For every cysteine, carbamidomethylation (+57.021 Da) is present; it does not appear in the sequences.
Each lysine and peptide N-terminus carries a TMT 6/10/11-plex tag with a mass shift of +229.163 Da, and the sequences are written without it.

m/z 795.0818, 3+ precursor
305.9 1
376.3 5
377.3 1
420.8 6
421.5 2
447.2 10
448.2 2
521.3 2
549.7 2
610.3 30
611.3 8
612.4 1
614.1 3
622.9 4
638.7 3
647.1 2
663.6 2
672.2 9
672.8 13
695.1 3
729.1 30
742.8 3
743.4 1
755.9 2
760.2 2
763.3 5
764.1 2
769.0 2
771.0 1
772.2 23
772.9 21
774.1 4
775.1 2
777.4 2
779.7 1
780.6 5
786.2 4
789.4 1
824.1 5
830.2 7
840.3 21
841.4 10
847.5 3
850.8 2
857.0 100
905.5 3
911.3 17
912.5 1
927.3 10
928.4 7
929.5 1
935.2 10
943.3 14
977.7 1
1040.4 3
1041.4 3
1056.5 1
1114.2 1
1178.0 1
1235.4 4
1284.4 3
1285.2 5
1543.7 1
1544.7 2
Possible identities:
- IVEGQGQSSEVISPPEEVNR: 0.90
Share of listed intensity explained: 37% | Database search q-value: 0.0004 | Source protein: Kinesin-like protein KIF1B (Kif1b, Q60575) | Location: 1063-1082 | Organism: Mus musculus | Observed mass: 2382.224 Da | Order not shown by the fragments: I1-G6, Q7-E10, P14-R20
Ions assigned:
y7(2+): 420.8
b4-18: 610.3
b4-18 M+1: 611.3
b10(2+): 622.9
b11-18(2+): 663.6
b11(2+): 672.8
b12(2+): 729.1
b13(2+): 772.2
y14(2+): 786.2
y7: 840.3
y7 M+1: 841.4
y8: 927.3
y8 M+1: 928.4
y9: 1040.4

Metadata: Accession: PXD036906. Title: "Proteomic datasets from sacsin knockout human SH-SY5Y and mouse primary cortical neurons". Material from Mus musculus was analysed. Protein cleavage by trypsin. Ions fragmented via CID. Fragment masses are of low resolution, good to about 0.5 m/z.